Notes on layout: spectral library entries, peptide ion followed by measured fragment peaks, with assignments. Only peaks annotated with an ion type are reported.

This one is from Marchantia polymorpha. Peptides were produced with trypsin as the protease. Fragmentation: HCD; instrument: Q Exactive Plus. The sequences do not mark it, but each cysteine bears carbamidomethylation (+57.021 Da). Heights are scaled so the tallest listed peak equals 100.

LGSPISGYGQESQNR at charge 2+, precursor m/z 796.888
136.075 3 imm. Y
145.060 2 internal-GS
157.097 5 internal-SP-CO
171.112 9 b2
175.118 9 y1
183.149 30 internal-PI-CO
185.091 9 internal-SP
211.143 16 internal-PI
224.102 4 internal-GSP-H2O
242.112 2 internal-GSP
258.144 10 b3
280.165 14 internal-SPI-H2O
289.161 5 y2
298.175 18 internal-SPI
327.201 8 a4
337.186 5 b4-H2O
355.197 13 b4
385.205 3 internal-SPIS
417.222 3 y3
440.284 8 a5
450.268 3 b5-H2O
468.280 12 b5
504.253 12 y4
518.259 3 internal-PISGY
537.298 4 b6-H2O
555.310 4 b6
563.245 5 y10^2+
633.297 13 y5
659.310 12 y12-H2O^2+
668.316 85 y12^2+
702.831 15 y13-H2O^2+
711.829 15 y13^2+
757.380 3 b8-H2O
761.348 8 y6
775.394 3 b8
787.880 7 precursor-H2O^2+
818.372 49 y7
981.438 24 y8
1021.414 3 y9-NH3
1038.458 56 y9
1107.472 4 y10-H2O
1108.460 4 y10-NH3
1125.488 100 y10
1238.579 15 y11
1335.633 13 y12
1479.664 3 y14
Reliability: almost certain